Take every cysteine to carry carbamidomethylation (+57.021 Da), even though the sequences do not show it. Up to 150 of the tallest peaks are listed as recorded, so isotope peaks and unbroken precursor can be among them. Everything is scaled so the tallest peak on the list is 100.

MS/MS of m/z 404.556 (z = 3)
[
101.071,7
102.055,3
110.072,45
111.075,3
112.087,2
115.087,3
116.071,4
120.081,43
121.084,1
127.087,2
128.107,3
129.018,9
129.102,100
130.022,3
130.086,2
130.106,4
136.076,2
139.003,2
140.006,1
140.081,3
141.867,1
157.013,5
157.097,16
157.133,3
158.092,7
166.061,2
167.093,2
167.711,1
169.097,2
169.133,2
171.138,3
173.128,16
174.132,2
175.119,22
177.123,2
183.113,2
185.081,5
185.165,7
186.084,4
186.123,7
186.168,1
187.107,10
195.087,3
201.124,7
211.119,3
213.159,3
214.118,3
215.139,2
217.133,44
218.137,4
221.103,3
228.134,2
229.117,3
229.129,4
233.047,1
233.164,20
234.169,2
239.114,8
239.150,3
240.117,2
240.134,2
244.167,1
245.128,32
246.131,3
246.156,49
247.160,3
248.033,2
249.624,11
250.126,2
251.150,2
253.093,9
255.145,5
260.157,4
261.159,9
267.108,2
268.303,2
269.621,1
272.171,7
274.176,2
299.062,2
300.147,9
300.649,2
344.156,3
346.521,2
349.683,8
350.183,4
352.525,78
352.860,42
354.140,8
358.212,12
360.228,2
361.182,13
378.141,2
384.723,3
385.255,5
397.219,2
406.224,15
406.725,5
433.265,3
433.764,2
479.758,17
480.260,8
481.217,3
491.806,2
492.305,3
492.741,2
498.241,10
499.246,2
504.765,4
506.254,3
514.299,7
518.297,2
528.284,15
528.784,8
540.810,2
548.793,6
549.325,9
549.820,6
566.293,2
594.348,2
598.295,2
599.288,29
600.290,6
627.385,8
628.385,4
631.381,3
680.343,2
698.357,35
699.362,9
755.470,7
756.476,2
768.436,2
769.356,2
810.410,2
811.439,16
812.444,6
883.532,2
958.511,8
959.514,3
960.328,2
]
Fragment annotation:
175.119,y1 +R
246.156,y2 +A
361.182,y3 +D
498.241,y4 +H
249.624,y4 2+
599.288,y5 +T
300.147,y5 2+
698.357,y6 +V
349.683,y6 2+
811.439,y7 +I
406.224,y7 2+
958.511,y8 +F
479.758,y8 2+
528.284,y9 2+ +P
352.525,y9 3+
157.097,b2 +GV
514.299,b5 +PFI
158.092,y1-NH3
229.129,y2-NH3
344.156,y3-NH3
481.217,y4-NH3
680.343,y6-H2O
397.219,y7-H2O 2+
129.102,a2
173.128,VT-CO internal
183.113,VT-H2O internal
185.165,IV-CO internal
201.124,VT internal
211.119,TH-CO internal
213.159,IV internal
217.133,PF-CO internal
221.103,TH-H2O internal
233.164,FI-CO internal
239.114,TH internal
245.128,PF internal
253.093,HD internal
261.159,FI internal
354.140,THD internal
358.212,PFI internal
360.228,FIV internal
110.072,Imm-H
112.087,Imm-R-NH3
120.081,Imm-F
111.075,Imm-H M+1
121.084,Imm-F M+1
130.106,a2 M+1
174.132,VT-CO internal M+1
186.168,IV-CO internal M+1
218.137,PF-CO internal M+1
234.169,FI-CO internal M+1
240.117,TH internal M+1
246.131,PF internal M+1
247.160,y2 M+1
250.126,y4 2+ M+1
300.649,y5 2+ M+1
350.183,y6 2+ M+1
352.860,y9 3+ M+1
406.725,y7 2+ M+1
480.260,y8 2+ M+1
499.246,y4 M+1
528.784,y9 2+ M+1
600.290,y5 M+1
699.362,y6 M+1
812.444,y7 M+1
959.514,y8 M+1
Best candidate: GVPFIVTHDAR
Est. probability: 99%
PTMs: none; Calculated mass: 1210.6459 Da; Bonds covered: 9 of 10; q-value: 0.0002; Protein: 40S ribosomal protein S4 (bma-rps-4, A0A1P6C990); Protein positions: 135-145; Residues whose order the peaks leave open: G1-V2

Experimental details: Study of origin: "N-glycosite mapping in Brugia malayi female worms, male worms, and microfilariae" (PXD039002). The sample was taken from Brugia malayi. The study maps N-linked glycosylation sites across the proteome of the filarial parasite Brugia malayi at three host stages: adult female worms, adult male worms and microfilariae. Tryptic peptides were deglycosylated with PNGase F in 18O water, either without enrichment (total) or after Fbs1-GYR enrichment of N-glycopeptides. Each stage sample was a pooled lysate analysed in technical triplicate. Sample details: material: whole worms; time: adult male; treatment: PNGase F deglycosylation in 18O water; extract: total tryptic peptides (no enrichment). For digestion, trypsin was used. Acquired on Q Exactive.